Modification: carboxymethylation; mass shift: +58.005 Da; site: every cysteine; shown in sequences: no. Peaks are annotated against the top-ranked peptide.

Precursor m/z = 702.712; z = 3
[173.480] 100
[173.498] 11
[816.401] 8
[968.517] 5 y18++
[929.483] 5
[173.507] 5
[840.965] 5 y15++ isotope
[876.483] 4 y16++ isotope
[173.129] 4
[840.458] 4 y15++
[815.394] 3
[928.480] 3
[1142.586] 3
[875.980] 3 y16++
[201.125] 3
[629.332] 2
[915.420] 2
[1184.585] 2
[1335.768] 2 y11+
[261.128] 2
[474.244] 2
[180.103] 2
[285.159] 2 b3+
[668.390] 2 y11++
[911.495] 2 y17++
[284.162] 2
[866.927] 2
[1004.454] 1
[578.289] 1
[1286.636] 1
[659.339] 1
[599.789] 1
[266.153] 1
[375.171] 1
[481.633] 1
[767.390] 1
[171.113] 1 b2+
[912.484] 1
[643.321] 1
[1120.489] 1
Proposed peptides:
* AVNAAGASEPKYYSQPILVK [90%]
Molecular formula: C96H152N24O29
Calculated monoisotopic mass: 2105.1157 Da
Bonds covered: 5 of 19
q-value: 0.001
Likely interfering peptide: IM(ox)NVIGEPIDER (2+, m/z 701.36): 261.128 b2+ | 375.171 b3+ | 474.244 b4+ | 629.332 y5+ | 815.394 y7+ | 928.480 y8+

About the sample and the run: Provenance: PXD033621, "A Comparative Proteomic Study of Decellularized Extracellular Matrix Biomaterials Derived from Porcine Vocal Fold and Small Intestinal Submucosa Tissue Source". The material is from Sus scrofa. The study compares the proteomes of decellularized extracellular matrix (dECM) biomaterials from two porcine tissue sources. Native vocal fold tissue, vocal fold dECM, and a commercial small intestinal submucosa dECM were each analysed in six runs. Conditions of this sample: material: vocal fold; treatment: native (not decellularized). The proteins underwent trypsin digestion. Acquisition instrument: Orbitrap Fusion.